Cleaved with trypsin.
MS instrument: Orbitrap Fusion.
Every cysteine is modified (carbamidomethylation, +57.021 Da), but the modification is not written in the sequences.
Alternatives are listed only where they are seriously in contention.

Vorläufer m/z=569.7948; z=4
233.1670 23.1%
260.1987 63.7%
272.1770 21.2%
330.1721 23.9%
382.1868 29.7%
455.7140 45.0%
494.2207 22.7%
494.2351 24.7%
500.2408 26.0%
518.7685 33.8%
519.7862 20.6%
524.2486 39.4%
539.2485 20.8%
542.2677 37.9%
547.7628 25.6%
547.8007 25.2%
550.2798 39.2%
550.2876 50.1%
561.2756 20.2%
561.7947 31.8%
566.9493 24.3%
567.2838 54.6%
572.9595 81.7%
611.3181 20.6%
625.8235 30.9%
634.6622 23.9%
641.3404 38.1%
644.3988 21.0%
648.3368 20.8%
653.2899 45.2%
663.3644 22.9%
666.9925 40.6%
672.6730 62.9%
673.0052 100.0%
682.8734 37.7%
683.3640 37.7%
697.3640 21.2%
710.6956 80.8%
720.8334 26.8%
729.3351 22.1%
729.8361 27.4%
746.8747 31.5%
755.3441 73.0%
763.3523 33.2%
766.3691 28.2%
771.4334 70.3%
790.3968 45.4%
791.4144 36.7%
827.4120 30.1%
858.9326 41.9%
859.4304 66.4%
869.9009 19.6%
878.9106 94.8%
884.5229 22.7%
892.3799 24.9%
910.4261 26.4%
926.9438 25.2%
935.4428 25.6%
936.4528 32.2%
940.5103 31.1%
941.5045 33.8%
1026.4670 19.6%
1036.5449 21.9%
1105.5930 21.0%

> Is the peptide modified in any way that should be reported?
None to report.

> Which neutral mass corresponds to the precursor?
In daltons, 2275.150, from (m/z − 1.00728) × 4.

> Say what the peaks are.
ion	m/z
b17^3	673.0052
y14^3	572.9595
b18^3	710.6956
y14^2 isotope	859.4304
y2	260.1987
y17^3	672.6730
y9-H2O^2	567.2838
y13^2	790.3968
y14^2	858.9326
y8^2	518.7685
y12^2	746.8747
y10^2	625.8235
b16^3	634.6622
a2	233.1670
y8	1036.5449
b6	697.3640
y5	644.3988

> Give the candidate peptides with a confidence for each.
FIDAIHSELVDNYDRLDLK (99%)

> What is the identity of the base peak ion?
m/z 673.0052 is assigned as b17^3, that is, the first 17 residues (FIDAIHSELVDNYDRLD), charge 3+.

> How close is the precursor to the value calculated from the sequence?
That is an error of +0.7 ppm, since the calculated m/z is 569.7944.